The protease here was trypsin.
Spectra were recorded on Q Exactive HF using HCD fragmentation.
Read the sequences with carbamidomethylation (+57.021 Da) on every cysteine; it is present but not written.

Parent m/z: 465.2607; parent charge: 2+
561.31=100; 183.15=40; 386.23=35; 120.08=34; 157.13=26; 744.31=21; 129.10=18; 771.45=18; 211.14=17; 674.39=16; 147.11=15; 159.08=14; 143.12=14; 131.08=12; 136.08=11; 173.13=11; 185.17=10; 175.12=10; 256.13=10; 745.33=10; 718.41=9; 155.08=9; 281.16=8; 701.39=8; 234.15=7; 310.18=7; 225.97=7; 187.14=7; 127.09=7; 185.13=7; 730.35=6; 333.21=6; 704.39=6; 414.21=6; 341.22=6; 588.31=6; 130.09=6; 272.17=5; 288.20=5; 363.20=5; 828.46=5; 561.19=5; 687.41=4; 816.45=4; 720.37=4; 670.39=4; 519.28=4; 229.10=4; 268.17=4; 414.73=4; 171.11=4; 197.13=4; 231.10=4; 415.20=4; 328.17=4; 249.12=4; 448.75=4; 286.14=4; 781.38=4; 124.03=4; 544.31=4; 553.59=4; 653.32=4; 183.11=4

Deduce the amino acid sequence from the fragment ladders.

Neutral precursor mass: 928.507 Da, from m/z 465.2607 at charge 2+.

y series, C-terminal residue first, counted from water plus a proton (19.018):
y1 147.11: +128.09 = K
y2 234.15: +87.04 = S
y3 333.21: +99.06 = V
y5 561.31: +228.10 = a gap that fits D + L/I, or E + V, or M + P, or N + N (order open)
y6 674.39: +113.08 = L/I
y7 771.45: +97.06 = P
y8 828.46: +57.01 = G
Intact peptide (MH+) less the final y ion: 101.05 = T

We read the b series from the N-terminus, starting from a proton (1.007):
b2 159.08: +158.07 = a gap that fits A + S, or G + T (order open)
b3 256.13: +97.05 = P

That gives TGPL[228.10]VSK; these steps do not settle the rest. I and L are not distinguished.

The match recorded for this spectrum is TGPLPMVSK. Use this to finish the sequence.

PM weighs 228.093, for the gap of 228.10.
Calculated mass 928.505 Da; observed 928.507 Da.

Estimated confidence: 0.99
Labelled peaks: 129.10 (y1-H2O), 130.09 (y1-NH3), 131.08 (a2), 147.11 (y1), 159.08 (b2), 234.15 (y2), 256.13 (b3), 268.17 (internal GPL), 281.16 (y5^2), 328.17 (internal PMV), 333.21 (y3), 386.23 (y7^2), 414.73 (y8^2), 415.20 (internal PMVS), 561.31 (y5), 674.39 (y6), 771.45 (y7), 828.46 (y8)